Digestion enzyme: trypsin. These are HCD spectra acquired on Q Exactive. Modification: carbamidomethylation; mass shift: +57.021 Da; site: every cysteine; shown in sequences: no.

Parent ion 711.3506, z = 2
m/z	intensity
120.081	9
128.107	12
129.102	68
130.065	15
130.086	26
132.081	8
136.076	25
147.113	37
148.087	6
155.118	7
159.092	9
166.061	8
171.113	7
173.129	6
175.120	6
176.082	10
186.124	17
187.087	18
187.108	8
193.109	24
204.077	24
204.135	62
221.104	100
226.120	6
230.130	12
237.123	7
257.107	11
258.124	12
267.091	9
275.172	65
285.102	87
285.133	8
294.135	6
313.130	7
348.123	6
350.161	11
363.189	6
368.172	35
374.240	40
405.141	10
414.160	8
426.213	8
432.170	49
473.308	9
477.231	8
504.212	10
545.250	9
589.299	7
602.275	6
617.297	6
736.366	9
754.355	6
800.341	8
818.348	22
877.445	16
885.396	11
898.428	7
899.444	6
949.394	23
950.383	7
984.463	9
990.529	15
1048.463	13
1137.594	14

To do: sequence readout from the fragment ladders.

The uncharged mass of the precursor at m/z 711.3506 (2+) is 1420.687 Da.

y ladder (C-terminus first), start = water + proton (19.018):
y1 147.113: +128.095 = K
y2 204.135: +57.022 = G
y3 275.172: +71.037 = A
y4 374.240: +99.068 = V
y5 473.308: +99.068 = V
y(n) 877.445: +404.137 = a gap, not read here
y(n) 990.529: +113.084 = L/I
y(n) 1137.594: +147.065 = F
The gap from the last y ion to the whole peptide (MH+) is 284.10, which corresponds to perhaps H + M(+15.99) (order unknown)

b series, reading in from the N-terminus, initial value a proton (1.007):
b2 285.102: +284.095 = perhaps H + M(+15.99) (order unknown)
b3 432.170: +147.068 = F
b4 545.250: +113.080 = L/I
b5 602.275: +57.025 = G
b7 818.348: +216.073 = perhaps D + T, or E + S (order unknown)
b8 949.394: +131.046 = M
b9 1048.463: +99.069 = V

From these steps alone: <284.095>FLG<216.073>MVVAGK. Any L could be I.

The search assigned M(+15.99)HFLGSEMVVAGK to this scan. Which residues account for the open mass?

284.095 = M(+15.99)H (calculated 284.094)
216.073 = SE (calculated 216.075)
Total: 1420.684 Da calculated, 1420.687 Da from the precursor.

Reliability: almost certain
Annotated peaks: {"120.081": "Imm-F", "129.102": "y1-H2O", "130.086": "y1-NH3", "147.113": "y1", "171.113": "internal LG", "186.124": "y2-H2O", "187.108": "y2-NH3", "204.135": "y2", "221.104": "b2-CH4SO", "257.107": "a2", "267.091": "b2-H2O", "275.172": "y3", "285.102": "b2", "285.133": "internal HF", "348.123": "internal SEM", "368.172": "b3-CH4SO", "374.240": "y4", "405.141": "internal GSEM", "414.160": "b3-H2O", "432.170": "b3", "473.308": "y5", "545.250": "b4", "602.275": "b5", "754.355": "b7-CH4SO", "800.341": "b7-H2O", "818.348": "b7", "877.445": "y9", "885.396": "b8-CH4SO", "949.394": "b8", "984.463": "b9-CH4SO", "990.529": "y10", "1048.463": "b9", "1137.594": "y11"}